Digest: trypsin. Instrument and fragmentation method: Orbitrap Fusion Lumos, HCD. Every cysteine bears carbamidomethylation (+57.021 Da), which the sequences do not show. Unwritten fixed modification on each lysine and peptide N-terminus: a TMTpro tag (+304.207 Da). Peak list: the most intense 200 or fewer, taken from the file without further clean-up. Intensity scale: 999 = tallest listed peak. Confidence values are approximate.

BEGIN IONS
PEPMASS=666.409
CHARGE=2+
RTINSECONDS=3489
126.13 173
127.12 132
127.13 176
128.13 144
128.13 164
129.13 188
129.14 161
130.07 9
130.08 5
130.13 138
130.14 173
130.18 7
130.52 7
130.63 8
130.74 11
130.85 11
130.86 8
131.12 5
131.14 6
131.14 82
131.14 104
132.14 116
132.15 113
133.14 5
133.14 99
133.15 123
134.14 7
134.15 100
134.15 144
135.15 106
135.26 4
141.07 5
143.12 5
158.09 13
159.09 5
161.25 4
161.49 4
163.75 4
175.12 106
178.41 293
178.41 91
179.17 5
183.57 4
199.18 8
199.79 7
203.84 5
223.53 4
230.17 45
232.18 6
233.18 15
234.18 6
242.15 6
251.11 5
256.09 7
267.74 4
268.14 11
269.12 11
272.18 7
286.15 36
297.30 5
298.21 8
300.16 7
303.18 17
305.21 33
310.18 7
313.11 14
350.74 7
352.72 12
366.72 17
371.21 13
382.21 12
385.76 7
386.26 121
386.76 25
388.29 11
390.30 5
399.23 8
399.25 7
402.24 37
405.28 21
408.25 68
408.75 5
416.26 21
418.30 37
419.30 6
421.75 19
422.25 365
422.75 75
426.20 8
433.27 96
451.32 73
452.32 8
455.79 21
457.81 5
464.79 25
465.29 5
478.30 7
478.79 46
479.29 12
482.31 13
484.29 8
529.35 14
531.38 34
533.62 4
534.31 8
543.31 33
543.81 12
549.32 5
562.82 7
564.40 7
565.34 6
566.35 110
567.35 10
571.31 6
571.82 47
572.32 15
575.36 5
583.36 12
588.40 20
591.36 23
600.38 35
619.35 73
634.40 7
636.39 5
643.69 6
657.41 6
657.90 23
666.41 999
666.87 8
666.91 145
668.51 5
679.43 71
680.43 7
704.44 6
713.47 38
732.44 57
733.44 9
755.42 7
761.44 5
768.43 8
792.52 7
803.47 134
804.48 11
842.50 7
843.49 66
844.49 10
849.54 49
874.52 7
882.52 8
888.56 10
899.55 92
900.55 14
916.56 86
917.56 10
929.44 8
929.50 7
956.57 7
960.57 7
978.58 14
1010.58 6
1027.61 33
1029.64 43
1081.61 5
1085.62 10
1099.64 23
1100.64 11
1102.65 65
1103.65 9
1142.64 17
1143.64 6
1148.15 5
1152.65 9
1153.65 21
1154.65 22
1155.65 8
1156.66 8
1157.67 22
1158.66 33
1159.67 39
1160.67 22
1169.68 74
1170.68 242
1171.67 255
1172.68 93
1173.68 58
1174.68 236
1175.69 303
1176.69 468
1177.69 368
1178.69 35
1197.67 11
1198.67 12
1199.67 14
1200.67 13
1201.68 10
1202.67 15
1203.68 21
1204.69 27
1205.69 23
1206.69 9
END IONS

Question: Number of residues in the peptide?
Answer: The peptide is 8 residues long.

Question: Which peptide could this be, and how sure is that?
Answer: QWIALLQR
Match confidence: 0.99

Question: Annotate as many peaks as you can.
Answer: tag reporter = 126.13, tag reporter = 127.12, tag reporter = 127.13, tag reporter = 128.13, tag reporter = 128.13, tag reporter = 129.13, tag reporter = 129.14, tag reporter = 130.13, tag reporter = 130.14, tag reporter = 131.14, tag reporter = 131.14, tag reporter = 131.14, tag reporter = 132.14, tag reporter = 132.15, tag reporter = 133.14, tag reporter = 133.14, tag reporter = 133.15, tag reporter = 134.14, tag reporter = 134.15, tag reporter = 134.15, tag reporter = 135.15, y1-NH3+ = 158.09, immonium W = 159.09, y1+ = 175.12, y2-NH3+ = 286.15, y2+ = 303.18, tag ion = 305.21, y3-NH3+ = 399.23, a1+ = 405.28, y3+ = 416.26, b1+ = 433.27, y4+ = 529.35, y5-NH3+ = 583.36, a2+ = 591.36, y5+ = 600.38, b2+ = 619.35, p-H2O++ = 657.41, p-NH3++ = 657.90, p++ = 666.41, p++ isotope = 666.91, a3+ = 704.44, y6+ = 713.47, b3+ = 732.44, b3+ isotope = 733.44, b4+ = 803.47, b4+ isotope = 804.48, y7-NH3+ = 882.52, a5+ = 888.56, y7+ = 899.55, y7+ isotope = 900.55, b5+ = 916.56, b5+ isotope = 917.56, b6+ = 1029.64

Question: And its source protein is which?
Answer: E3 ubiquitin-protein ligase RNF130 (RNF130, Q86XS8), residues 103 to 110.

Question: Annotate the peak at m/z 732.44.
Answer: Ion: b3+. m/z: 732.44. Corresponds to the first 3 residues (QWI), charge 1+.